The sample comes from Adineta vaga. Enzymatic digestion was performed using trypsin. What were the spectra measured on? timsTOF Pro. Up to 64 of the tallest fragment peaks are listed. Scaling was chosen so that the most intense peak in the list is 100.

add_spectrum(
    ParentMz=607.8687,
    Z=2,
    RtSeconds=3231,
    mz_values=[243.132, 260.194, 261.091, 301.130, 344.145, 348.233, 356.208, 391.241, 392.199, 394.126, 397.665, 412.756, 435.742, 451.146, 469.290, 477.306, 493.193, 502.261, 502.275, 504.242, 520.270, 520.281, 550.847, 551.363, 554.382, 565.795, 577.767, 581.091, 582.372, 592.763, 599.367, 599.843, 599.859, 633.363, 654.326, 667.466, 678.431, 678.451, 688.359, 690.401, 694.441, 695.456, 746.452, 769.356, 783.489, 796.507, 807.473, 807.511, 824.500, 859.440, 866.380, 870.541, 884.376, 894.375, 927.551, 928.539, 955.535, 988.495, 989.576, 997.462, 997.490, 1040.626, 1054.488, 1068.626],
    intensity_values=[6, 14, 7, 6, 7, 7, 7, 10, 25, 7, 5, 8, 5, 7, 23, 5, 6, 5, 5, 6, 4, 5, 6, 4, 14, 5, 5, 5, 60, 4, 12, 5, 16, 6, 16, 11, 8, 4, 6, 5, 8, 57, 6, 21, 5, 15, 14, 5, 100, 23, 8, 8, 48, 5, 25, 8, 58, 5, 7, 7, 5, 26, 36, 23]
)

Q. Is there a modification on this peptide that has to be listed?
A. No modifications to list.

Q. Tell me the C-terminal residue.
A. Lysine [K].

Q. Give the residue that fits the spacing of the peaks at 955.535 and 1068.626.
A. The spacing comes out at 113.091. That corresponds to leucine or isoleucine (L/I), residue mass 113.084.

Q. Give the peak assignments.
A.
* 260.194 = y2
* 391.241 = y3
* 520.281 = y4
* 633.363 = y5
* 746.452 = y6
* 356.208 = b4
* 469.290 = b5
* 582.372 = b6
* 695.456 = b7
* 348.233 = b7^2
* 824.500 = b8
* 412.756 = b8^2
* 955.535 = b9
* 1068.626 = b10
* 502.275 = y4-H2O
* 1040.626 = y10-H2O
* 678.431 = b7-NH3
* 807.473 = b8-NH3
* 554.382 = a6
* 667.466 = a7
* 796.507 = a8
* 927.551 = a9
* 261.091 = internal-EM

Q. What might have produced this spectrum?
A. RAAGLILEMIK
Probability: 0.99
Could also be: none found

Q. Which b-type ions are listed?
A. b4, b5, b6, b7, b8, b9 and b10.